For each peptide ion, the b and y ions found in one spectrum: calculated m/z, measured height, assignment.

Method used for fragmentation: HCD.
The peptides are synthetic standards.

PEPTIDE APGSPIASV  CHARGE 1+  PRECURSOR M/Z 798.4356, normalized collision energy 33
118.09 20 (y1)
169.10 150 (b2)
205.12 70 (y2)
226.12 90 (b3)
276.16 130 (y3)
313.15 609 (b4)
389.24 40 (y4)
410.20 210 (b5)
486.29 999 (y5)
523.29 599 (b6)
573.32 70 (y6)
594.32 280 (b7)
681.36 80 (b8)
727.40 210 (y8)

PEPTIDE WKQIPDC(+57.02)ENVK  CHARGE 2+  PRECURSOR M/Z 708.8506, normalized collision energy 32
147.11 60 (y1)
246.18 30 (y2)
315.18 200 (b2)
360.22 50 (y3)
431.19 30 (y7++)
443.24 330 (b3)
489.27 20 (y4)
556.32 100 (b4)
615.81 90 (y10++)
649.30 160 (y5)
764.32 50 (y6)
861.38 999 (y7)
974.46 250 (y8)
1102.52 170 (y9)
1230.61 30 (y10)

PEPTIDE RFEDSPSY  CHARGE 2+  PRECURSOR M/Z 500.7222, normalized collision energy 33
182.08 430 (y1)
269.11 60 (y2)
304.18 30 (b2)
318.14 10 (b5++)
366.17 120 (y3)
433.22 70 (b3)
548.25 709 (b4)
635.28 999 (b5)
732.33 20 (b6)
819.36 360 (b7)

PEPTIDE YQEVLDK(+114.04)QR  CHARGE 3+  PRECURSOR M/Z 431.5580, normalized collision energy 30
175.12 320 (y1)
273.16 70 (y3++)
292.13 629 (b2)
303.18 569 (y2)
387.22 170 (y5++)
421.17 559 (b3)
520.24 300 (b4)
545.32 480 (y3)
633.32 40 (b5)
660.34 999 (y4)
773.43 559 (y5)
872.49 120 (y6)